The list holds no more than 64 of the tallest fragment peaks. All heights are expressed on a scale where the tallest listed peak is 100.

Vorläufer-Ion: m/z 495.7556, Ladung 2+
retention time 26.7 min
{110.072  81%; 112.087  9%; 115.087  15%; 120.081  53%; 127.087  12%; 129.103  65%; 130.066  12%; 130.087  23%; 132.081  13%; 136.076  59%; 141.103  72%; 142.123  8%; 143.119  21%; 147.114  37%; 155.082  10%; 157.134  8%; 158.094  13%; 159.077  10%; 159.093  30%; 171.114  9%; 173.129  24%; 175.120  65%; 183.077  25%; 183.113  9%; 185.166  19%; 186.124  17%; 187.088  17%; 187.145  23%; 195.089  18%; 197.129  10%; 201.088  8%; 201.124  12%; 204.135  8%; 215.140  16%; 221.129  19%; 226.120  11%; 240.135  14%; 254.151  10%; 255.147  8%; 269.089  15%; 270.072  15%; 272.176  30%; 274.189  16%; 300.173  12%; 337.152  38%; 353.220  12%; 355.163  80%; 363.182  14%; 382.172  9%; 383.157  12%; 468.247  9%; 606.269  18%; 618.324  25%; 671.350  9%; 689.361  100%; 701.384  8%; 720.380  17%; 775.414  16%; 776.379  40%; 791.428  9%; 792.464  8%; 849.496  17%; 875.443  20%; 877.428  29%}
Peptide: ITGIQDMGR 99%
Calculated mass: 989.4964 Da; Precursor mass error: +0.2 ppm; Matched intensity: 17%; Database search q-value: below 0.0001; Precursor neutral mass: 989.497 Da; Order not shown by the fragments: G3-I4, Q5-D6, M7-G8
Fragment annotation: y1 (175.12) | y7 (776.38) | y8 (877.43) | a2 (187.15) | y5 (606.27) | b2 (215.14) | y3 (363.18) | y1-NH3 (158.09) | b2-H2O (197.13) | b3-H2O (254.15) | Imm-R-NH3 (112.09)

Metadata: The proteins had been digested by trypsin. Spectra were acquired by HCD fragmentation.